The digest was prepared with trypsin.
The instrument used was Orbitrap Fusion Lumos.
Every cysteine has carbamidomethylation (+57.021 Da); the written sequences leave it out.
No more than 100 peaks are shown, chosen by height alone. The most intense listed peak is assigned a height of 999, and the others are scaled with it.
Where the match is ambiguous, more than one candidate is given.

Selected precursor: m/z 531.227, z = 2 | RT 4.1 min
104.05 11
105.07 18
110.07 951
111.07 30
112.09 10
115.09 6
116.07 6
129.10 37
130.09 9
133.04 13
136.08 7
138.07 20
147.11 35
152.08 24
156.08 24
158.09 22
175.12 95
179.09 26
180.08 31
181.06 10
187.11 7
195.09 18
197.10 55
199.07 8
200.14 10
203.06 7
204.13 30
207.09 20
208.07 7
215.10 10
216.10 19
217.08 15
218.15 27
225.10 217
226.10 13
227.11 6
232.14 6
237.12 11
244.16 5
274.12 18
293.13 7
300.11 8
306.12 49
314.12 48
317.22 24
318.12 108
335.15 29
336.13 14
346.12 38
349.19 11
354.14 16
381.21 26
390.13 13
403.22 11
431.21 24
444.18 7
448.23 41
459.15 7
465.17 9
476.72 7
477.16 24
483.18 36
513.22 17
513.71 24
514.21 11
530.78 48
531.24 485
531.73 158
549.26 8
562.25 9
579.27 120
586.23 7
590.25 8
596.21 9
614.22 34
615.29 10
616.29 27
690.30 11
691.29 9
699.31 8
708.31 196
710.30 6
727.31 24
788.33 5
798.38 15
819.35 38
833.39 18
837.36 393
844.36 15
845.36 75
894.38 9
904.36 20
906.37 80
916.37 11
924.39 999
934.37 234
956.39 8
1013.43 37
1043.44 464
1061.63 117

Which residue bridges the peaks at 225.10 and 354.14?
The peaks are 129.04 apart, matching glutamate (E) with residue mass 129.04.

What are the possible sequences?
HSEEMICR
Confidence in the match: very high, 99%
Close rivals: -

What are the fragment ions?
y7: 924.39
immonium H: 110.07
y6: 837.36
b2: 225.10
y5: 708.31
y4: 579.27
y2-NH3: 318.12
y1: 175.12
y7-H2O: 906.37
a2: 197.10
y3: 448.23
y6-H2O: 819.35
internal SEE: 346.12
b4: 483.18
b5: 614.22
immonium H iso1: 111.07
y2: 335.15
y3-NH3: 431.21
internal SEEM: 477.16
b6: 727.31
y1-NH3: 158.09
b2-H2O: 207.09
b3: 354.14
internal SE: 217.08
b3-H2O: 336.13
immonium C(cam): 133.04
internal EEM: 390.13
b2 iso1: 226.10
immonium M: 104.05
y5-H2O: 690.30
immonium R-NH3: 112.09
y4-NH3: 562.25
b5-H2O: 596.21
b4-H2O: 465.17
y5-NH3: 691.29
a6: 699.31
internal SE-H2O: 199.07
a5: 586.23

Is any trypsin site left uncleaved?
No, none.

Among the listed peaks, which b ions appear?
b2, b3, b4, b5 and b6.